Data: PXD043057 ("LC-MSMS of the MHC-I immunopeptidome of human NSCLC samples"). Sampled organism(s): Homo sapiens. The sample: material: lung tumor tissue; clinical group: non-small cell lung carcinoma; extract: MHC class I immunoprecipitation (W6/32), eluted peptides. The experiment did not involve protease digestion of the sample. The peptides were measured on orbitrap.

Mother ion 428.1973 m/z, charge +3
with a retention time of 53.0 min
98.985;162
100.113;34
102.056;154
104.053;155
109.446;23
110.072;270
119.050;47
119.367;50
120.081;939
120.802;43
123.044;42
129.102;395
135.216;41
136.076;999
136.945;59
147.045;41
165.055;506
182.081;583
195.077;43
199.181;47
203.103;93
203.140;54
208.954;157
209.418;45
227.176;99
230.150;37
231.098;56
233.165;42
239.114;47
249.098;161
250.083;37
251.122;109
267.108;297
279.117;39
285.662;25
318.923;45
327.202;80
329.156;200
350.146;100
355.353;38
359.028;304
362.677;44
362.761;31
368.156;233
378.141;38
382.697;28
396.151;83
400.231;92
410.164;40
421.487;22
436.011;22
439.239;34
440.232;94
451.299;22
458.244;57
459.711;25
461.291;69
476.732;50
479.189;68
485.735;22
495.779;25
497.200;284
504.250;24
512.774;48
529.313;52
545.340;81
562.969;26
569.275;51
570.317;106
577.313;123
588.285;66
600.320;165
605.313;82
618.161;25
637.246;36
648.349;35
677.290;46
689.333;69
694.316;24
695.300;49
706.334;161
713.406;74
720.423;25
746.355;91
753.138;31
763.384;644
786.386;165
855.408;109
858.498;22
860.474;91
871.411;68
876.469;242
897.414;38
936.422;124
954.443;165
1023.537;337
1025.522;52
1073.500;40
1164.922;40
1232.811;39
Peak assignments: 102.056: Imm-E; 104.053: Imm-M; 110.072: Imm-H; 120.081: Imm-F; 136.076: Imm-Y; 182.081: y1; 203.103: a2; 230.150: TK internal; 231.098: b2; 239.114: EH-CO internal; 249.098: EH-H2O internal; 251.122: MF-CO internal; 267.108: EH internal; 279.117: MF internal; 327.202: PTK internal; 350.146: b3-H2O; 368.156: b3; 378.141: EHE-H2O internal; 396.151: EHE internal; 458.244: PTKM internal; 479.189: b4-H2O; 497.200: b4; 588.285: y4; 605.313: PTKMF internal; 677.290: b6-H2O; 689.333: y5; 695.300: b6; 786.386: y6; 897.414: y7-H2O; 936.422: b8-H2O; 954.443: b8
Assignment: TEHEPTKMFY
Match probability: 99%
PTMs: none
Calculated monoisotopic mass: 1281.5700 Da
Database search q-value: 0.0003
Protein match: Protein polybromo-1 (PBRM1, Q86U86)
Protein positions: 1202-1211
Taxon: Homo sapiens
Neutral mass: 1281.570 Da